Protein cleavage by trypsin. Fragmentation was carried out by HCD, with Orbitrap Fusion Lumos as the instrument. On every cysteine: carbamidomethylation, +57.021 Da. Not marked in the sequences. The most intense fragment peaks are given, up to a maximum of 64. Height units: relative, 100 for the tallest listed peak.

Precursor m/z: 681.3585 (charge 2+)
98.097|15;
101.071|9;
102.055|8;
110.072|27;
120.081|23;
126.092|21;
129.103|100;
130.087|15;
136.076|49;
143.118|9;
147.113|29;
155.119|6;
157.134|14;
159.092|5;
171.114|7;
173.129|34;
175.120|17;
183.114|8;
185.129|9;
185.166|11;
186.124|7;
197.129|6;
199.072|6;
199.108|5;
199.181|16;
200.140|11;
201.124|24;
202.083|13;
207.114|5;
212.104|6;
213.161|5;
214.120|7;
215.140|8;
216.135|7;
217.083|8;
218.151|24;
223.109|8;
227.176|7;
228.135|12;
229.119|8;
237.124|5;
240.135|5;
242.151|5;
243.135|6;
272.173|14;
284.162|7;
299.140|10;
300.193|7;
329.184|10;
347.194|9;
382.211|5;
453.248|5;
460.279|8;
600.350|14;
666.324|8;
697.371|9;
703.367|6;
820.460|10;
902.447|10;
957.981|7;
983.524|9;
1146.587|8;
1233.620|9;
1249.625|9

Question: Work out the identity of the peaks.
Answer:
147.11,y1+ +K
218.15,y2+ +A
347.19,y3+ +E
460.28,y4+ +I
820.46,y7+ +FNV
983.52,y8+ +Y
1146.59,y9+ +Y
1233.62,y10+ +S
216.14,b2+ +KS
902.45,b7+
129.10,y1-H2O+
130.09,y1-NH3+
200.14,y2-H2O+
201.12,y2-NH3+
329.18,y3-H2O+
199.11,b2-NH3+
102.06,immonium E
120.08,immonium F
136.08,immonium Y

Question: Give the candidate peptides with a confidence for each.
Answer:
1. KSYYFNVIEAK [firm, 99%]

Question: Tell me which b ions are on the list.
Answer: b2 and b7.